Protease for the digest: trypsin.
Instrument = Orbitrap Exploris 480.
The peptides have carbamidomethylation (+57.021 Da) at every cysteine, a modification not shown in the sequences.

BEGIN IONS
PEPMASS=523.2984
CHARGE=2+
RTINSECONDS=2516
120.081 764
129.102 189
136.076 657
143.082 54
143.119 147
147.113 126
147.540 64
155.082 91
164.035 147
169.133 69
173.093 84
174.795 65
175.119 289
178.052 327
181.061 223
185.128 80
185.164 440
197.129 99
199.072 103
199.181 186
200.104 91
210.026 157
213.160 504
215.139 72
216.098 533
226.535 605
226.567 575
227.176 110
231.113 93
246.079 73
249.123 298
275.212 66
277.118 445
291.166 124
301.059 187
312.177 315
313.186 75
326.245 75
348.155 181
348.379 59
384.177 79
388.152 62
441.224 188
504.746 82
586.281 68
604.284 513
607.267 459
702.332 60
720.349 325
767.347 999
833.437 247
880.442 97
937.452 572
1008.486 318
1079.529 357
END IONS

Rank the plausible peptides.
- VLLLGSGDSGK, probability 0.99

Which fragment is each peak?
y1+	147.113
y3+	291.166
y7+	607.267
y8+	720.349
y9+	833.437
b2+	213.160
b3+	326.245
y1-H2O+	129.102
a2+	185.164
Apparently also in the isolation window: SQFEAAGIYYEHR/3 at m/z 524.25, with y1+ 175.119, b2+ 216.098, y2+ 312.177, y3+ 441.224, y4+ 604.284, y5+ 767.347, y7+ 937.452, y8+ 1008.486, y9+ 1079.529